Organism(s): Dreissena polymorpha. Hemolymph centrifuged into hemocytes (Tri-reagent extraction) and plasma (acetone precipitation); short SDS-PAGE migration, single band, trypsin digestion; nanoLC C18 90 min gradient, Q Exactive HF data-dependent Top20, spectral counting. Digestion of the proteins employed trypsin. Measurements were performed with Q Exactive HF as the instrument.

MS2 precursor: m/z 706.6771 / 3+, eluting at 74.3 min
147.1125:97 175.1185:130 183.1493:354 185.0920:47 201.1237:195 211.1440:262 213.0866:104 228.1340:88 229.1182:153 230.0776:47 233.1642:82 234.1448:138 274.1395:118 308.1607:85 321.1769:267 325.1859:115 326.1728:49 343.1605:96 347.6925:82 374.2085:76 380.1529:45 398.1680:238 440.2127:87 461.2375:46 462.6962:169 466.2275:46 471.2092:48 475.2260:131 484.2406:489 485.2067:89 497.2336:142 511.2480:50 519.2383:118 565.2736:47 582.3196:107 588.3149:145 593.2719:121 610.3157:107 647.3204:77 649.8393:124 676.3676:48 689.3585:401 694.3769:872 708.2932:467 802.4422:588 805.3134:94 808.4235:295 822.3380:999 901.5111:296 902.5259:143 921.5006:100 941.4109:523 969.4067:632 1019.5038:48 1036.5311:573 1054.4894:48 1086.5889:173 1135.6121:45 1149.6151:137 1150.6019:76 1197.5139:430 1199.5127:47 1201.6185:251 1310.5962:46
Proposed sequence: TRDGYDNFIDLNPIYSSK, 99%
PTMs: none
Formula: C94H140N24O32
Calculated mass: 2117.0065 Da
Precursor error: +1.4 ppm
Intensity explained: 66%
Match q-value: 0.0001
Species: Dreissena polymorpha
Order not shown by the fragments: T1-Y5, P13-I14
Annotated peaks:
ion	m/z
y1	147.1125
int. PI-CO	183.1493
int. ID-CO	201.1237
int. PI	211.1440
int. LN	228.1340
int. ID	229.1182
int. DN	230.0776
y2	234.1448
y3	321.1769
int. LNP	325.1859
int. DLN	343.1605
y6(2+)	347.6925
int. PIY	374.2085
int. DLNP	440.2127
int. PIYS	461.2375
y4-H2O	466.2275
y4	484.2406
b8(2+)	485.2067
a5	565.2736
b5	593.2719
y6-H2O	676.3676
y6	694.3769
b6	708.2932
b7-NH3	805.3134
y7	808.4235
b7	822.3380
y8	921.5006
a8	941.4109
b8	969.4067
y9-NH3	1019.5038
y9	1036.5311
y10	1149.6151
b10	1197.5139
b11	1310.5962